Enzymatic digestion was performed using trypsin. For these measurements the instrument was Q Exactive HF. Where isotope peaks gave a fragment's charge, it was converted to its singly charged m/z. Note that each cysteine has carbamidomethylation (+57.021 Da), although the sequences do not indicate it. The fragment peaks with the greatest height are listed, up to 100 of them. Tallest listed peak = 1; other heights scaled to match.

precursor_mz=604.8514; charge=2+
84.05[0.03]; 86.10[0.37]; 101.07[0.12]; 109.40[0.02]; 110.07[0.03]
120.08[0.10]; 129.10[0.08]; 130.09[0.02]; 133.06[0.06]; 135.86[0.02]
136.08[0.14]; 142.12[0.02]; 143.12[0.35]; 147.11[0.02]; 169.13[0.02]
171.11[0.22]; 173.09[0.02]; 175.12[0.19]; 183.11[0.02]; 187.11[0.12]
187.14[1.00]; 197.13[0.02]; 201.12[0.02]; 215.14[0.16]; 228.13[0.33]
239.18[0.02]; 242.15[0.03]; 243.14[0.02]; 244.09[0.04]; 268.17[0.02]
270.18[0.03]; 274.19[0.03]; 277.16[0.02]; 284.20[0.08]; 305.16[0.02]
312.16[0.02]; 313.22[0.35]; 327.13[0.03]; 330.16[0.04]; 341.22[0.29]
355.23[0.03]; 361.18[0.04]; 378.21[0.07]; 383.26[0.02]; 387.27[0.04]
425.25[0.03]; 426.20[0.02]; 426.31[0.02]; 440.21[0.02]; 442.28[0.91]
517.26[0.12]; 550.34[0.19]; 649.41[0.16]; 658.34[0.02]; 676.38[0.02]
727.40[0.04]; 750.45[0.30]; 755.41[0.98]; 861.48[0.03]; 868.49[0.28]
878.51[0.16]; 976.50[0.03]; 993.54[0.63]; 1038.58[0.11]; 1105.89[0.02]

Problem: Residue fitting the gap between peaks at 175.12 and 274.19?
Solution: The gap comes to 99.07. The residue that fits is valine (V), residue mass 99.07.

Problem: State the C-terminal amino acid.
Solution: R (arginine).

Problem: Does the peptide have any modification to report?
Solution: No, there is none to report.

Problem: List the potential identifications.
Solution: AVGIIPTDPAVR
Confidence in the match: very strong, 99%

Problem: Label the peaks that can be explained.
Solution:
- L/I immonium, 86.10
- a2, 143.12
- b2, 171.11
- y1, 175.12
- b3, 228.13
- PAV internal, 268.17
- VGI internal, 270.18
- y2, 274.19
- GII internal, 284.20
- a4, 313.22
- b4, 341.22
- y7²⁺, 378.21
- y4-NH3, 425.25
- y4, 442.28
- y7, 755.41
- y8, 868.49

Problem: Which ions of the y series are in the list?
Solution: y1, y2, y4, y7 and y8.

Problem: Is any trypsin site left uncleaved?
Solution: No missed sites.